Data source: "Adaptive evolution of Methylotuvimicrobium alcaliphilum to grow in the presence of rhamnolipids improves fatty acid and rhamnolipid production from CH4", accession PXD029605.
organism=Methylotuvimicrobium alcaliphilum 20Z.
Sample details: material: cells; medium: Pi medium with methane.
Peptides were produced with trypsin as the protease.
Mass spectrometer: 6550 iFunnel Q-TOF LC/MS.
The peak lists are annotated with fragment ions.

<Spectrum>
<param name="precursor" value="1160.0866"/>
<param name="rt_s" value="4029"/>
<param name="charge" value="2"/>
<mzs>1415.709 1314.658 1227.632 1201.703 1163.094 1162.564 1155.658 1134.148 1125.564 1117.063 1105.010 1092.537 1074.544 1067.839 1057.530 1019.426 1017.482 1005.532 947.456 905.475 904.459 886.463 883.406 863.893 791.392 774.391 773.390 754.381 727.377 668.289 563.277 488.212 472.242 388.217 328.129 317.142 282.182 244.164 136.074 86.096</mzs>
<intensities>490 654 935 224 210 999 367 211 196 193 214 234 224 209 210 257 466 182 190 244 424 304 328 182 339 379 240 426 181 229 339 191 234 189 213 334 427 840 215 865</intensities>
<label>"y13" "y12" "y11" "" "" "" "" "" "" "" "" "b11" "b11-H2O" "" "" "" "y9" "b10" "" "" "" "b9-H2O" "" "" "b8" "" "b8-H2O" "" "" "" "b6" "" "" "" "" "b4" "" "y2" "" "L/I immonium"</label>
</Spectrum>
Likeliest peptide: TASGVFDIITSPIPTESMVEPK 90%
Elemental formula: C103H167N23O35S
Error: -5.6 ppm
Explained intensity: 47%
Cleavages seen: 8 of 21
Precursor neutral mass: 2318.159 Da
Order not shown by the fragments: T1-G4, V5-F6, D7-I8, P12-I13, P14-E20, P21-K22